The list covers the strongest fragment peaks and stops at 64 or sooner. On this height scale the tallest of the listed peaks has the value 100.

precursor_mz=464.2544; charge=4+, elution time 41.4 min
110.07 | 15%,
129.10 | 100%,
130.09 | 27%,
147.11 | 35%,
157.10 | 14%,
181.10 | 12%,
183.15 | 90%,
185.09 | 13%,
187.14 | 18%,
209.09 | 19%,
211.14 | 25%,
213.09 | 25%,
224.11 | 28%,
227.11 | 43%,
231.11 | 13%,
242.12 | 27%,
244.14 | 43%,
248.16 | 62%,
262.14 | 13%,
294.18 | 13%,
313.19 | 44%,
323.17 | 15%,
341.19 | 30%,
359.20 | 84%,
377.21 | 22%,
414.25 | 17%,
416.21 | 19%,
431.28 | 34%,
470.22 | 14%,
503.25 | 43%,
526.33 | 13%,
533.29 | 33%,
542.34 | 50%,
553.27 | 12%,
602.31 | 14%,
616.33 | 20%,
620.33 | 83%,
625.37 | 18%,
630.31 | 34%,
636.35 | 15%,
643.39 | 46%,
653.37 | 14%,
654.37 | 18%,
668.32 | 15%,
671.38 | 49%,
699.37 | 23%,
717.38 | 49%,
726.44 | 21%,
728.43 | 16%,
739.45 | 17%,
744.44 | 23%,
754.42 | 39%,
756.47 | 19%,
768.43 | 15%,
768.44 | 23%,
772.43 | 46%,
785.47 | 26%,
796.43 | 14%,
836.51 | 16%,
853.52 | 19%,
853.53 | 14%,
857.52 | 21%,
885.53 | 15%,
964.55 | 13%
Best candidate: MKVHKGDMVLVISGPDK
P(correct): 90%
Chemical formula: C81H140N22O23S2
Theoretical neutral mass: 1852.9903 Da
Error: -1.0 ppm
Intensity explained: 21%
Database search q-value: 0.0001
Protein: Large ribosomal subunit protein uL24 (rplX, Q8NSZ3)
Protein's organism: Corynebacterium glutamicum
Residues whose order the peaks leave open: M1-V11
Assigned peaks: 147.11 is y1 | 262.14 is y2 | 359.20 is y3 | 416.21 is y4 | 503.25 is y5 | 616.33 is y6 | 129.10 is y1-H2O | 130.09 is y1-NH3 | 341.19 is y3-H2O | 110.07 is Imm-H

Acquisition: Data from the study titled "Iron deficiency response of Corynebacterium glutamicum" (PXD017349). Species sampled: Corynebacterium glutamicum ATCC 13032. The study examines how the soil bacterium Corynebacterium glutamicum adjusts its proteome to iron limitation during growth in glucose minimal medium. Wild-type cells were grown with regular (36 µM) or low (1 µM) iron in biological triplicates, with technical replicates, and harvested in late exponential phase. They were analysed by shotgun nanoLC-MS/MS and SWATH-MS quantification. Recorded for this sample: strain: ATCC 13032; genotype: wild type; material: cells; medium: glucose minimal medium; time: late exponential phase; treatment: regular iron; dose: 36 µM iron. Digestion of the proteins employed trypsin. These spectra were measured on TripleTOF 6600.